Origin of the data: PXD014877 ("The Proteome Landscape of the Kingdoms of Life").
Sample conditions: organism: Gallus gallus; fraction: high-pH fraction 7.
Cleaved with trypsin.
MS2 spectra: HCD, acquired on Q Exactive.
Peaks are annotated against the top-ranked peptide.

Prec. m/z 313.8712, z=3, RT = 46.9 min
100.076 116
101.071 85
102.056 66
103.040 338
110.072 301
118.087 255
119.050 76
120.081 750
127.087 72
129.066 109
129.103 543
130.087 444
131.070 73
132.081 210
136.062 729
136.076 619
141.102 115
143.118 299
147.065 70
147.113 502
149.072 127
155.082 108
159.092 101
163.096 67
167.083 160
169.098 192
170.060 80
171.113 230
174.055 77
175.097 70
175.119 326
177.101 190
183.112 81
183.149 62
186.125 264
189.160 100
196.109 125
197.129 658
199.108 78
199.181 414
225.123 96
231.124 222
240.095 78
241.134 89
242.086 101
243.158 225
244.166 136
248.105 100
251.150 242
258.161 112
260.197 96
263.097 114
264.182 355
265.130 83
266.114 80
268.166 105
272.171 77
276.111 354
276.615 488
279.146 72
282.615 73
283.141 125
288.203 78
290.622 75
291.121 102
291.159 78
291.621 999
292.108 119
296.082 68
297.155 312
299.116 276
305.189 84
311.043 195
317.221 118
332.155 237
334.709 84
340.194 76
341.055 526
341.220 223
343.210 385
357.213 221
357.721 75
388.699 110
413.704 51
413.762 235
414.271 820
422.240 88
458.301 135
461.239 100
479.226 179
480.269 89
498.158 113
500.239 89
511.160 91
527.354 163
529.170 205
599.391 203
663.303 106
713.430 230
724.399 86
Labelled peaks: [(129.103, "y1-H2O"), (130.087, "y1-NH3"), (147.113, "y1"), (199.181, "a2"), (260.197, "y2"), (317.221, "y3"), (341.220, "b3"), (413.762, "y7++"), (414.271, "y4"), (599.391, "y5"), (713.430, "y6")]
Leading candidate: ILNK[Carbamidomethyl]PGLK, probability 45% or LLNK[Carbamidomethyl]PGLK, probability 45%
The I/L forms fit the peaks equally well.
Measured neutral mass: 938.592 Da